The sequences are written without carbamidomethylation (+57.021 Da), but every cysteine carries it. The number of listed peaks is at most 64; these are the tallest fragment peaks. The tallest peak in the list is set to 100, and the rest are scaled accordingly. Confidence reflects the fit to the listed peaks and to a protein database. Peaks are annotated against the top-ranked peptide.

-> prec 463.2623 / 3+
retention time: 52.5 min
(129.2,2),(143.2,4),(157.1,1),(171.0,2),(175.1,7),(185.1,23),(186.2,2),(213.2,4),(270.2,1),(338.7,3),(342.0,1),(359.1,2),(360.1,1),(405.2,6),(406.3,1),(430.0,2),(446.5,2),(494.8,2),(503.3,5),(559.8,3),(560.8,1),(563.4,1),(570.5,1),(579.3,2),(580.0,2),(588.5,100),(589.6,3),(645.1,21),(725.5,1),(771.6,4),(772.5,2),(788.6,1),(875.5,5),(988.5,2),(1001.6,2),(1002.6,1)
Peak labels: 175.1 y1 +R | 405.2 y3 +VM | 338.7 y5(2+) +RD | 559.8 y9(2+) | 588.5 y10(2+) +G | 645.1 y11(2+) +I | 213.2 b2 +VI | 988.5 y8-NH3 | 579.3 y10-H2O(2+) | 185.1 a2 | 406.3 y3 iso1
Peptide: VIGILSERDVMR [almost certain]
Elemental formula: C59H106N18O18S | Theoretical neutral mass: 1386.7653 Da | Precursor mass error: -0.2 ppm | Share of listed intensity explained: 77% | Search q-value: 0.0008 | Precursor neutral mass: 1386.765 Da

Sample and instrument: Organism(s): Methylorubrum extorquens PA1. Cleavage enzyme: trypsin. Acquisition details: instrument Orbitrap Fusion, fragmentation HCD. Low-resolution MS/MS; allow 0.5 m/z on fragment masses.